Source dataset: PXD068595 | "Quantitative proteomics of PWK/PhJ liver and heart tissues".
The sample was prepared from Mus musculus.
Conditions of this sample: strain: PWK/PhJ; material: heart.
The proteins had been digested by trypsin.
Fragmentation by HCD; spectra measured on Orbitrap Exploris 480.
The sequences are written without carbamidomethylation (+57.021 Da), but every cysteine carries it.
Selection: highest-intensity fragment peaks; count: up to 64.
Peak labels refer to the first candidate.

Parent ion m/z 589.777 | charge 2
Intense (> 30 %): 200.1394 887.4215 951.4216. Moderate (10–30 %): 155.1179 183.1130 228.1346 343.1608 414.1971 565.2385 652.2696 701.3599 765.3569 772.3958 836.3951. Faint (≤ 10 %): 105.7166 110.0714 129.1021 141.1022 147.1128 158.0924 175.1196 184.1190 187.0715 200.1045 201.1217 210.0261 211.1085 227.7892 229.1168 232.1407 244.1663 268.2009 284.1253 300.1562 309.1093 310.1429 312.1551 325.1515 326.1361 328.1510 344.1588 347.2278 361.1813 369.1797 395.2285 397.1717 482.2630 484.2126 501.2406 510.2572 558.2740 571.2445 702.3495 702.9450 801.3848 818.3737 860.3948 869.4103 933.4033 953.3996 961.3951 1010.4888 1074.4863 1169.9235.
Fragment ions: y1 +R = 175.1196; y2 +G = 232.1407; y3 +E = 361.1813; y5 +GM[Oxidation] = 565.2385; y6 +S = 652.2696; y7 +L = 765.3569; y8 +A = 836.3951; y9 +D = 951.4216; b2 +NI = 228.1346; b3 +D = 343.1608; b4 +A = 414.1971; b8 = 818.3737; y1-NH3 = 158.0924; y3-NH3 = 344.1588; y5-CH4SO = 501.2406; y7-CH4SO = 701.3599; y8-CH4SO = 772.3958; y9-CH4SO = 887.4215; y9-H2O = 933.4033; b2-NH3 = 211.1085; b3-H2O = 325.1515; b3-NH3 = 326.1361; b4-NH3 = 397.1717; b5-NH3 = 510.2572; a2 = 200.1394; LS-H2O internal = 183.1130; DA internal = 187.0715; LS internal = 201.1217; ID internal = 229.1168; IDA internal = 300.1562
First choice: NIDALSGM[Oxidation]EGR
Conf.: 99%
Other possibilities: -
Elemental formula: C46H79N15O19S
Calculated monoisotopic mass: 1177.5397 Da
Matched intensity: 83%
Bonds covered: 8 of 10
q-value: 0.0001
Species: Mus musculus
Order not shown by the fragments: N1-I2, G7-M8